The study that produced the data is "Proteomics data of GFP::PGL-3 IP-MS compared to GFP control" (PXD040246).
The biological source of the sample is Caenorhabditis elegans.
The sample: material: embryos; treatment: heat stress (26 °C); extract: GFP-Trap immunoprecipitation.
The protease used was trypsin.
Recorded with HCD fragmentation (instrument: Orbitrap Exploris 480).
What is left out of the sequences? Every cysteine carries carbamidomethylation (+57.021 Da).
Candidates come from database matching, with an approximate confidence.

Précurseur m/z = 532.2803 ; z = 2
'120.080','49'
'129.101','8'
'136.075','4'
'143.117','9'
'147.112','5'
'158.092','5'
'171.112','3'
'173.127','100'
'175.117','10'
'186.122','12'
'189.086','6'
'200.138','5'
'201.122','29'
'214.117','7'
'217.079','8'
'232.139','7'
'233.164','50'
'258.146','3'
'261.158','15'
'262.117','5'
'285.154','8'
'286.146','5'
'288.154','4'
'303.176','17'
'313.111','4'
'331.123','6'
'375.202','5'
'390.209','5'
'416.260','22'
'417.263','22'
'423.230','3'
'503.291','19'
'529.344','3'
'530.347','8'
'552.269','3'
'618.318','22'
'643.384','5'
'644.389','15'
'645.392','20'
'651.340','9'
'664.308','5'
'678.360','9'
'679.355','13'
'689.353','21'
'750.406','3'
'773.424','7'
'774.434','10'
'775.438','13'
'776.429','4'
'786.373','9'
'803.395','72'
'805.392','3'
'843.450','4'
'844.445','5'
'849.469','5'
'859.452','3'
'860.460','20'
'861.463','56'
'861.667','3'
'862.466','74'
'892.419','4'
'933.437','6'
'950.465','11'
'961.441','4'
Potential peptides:
* LFNADINTR, 0.99
Calculated mass: 1062.5458 Da; Error: +0.2 ppm; Explained intensity: 33%; Cleavages seen: 7 of 8; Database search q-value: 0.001; From protein: Large ribosomal subunit protein uL15m (mrpl-15, Q9BPN6); Stretches of unproven order: N7-T8
Peak assignments: {"immonium F": 120.08, "y1-17": 158.09, "y1": 175.12, "a2": 233.16, "b2": 261.16, "b3": 375.20, "y3": 390.21, "y4": 503.29, "y5": 618.32, "y6": 689.35, "y7-17": 786.37, "y7": 803.40, "y8-17": 933.44, "y8": 950.47}